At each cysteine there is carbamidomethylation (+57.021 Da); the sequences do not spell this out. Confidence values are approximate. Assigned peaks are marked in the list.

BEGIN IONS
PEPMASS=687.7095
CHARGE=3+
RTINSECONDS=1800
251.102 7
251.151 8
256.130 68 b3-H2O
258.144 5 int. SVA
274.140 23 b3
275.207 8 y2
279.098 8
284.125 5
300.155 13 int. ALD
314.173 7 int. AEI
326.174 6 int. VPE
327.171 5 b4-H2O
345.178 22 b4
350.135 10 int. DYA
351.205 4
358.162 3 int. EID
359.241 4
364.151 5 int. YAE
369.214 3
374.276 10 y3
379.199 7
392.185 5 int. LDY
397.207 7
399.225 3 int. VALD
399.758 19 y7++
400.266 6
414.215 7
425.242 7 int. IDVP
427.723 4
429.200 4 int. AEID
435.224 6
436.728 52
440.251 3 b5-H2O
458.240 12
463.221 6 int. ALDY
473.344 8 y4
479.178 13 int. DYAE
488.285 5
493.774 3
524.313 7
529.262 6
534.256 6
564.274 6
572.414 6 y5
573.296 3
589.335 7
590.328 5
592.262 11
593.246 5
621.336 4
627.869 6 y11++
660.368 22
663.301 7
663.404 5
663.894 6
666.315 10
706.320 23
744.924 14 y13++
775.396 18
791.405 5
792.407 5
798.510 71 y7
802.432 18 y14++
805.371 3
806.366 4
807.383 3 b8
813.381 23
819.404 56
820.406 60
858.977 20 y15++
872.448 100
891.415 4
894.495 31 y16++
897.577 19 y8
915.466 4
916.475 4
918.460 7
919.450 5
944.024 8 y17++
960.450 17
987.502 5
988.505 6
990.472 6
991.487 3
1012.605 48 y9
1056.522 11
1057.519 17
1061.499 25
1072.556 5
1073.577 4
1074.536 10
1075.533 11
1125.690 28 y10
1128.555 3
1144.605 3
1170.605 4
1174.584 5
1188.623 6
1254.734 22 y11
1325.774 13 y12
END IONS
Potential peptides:
1. SSVALDYAEIDVPEVVVKK | 0.99
Calculated mass: 2060.1041 Da | Error: +1.2 ppm | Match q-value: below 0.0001 | Protein: D-lysine 5,6-aminomutase, beta subunit (kamE, Q1D464) | Species: Myxococcus xanthus | Order not shown by the fragments: P13-E14
Probable second peptide in the scan: LHYYEIPASLPDATELAR, 3+, precursor 687.02. Ions: b2 251.15, y3 359.24, b3 414.22, y4 488.29, y5 589.34, y6 660.37, b5 706.32, y7 775.40, b6 819.40, y8 872.45

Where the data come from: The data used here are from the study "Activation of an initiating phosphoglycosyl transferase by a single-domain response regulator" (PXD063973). Sample origin: Myxococcus xanthus DK 1622. Sample details: strain: DK1622 background; material: cells. enzyme=trypsin. Mass spectrometer: Orbitrap Exploris 480. Fragmentation method: HCD.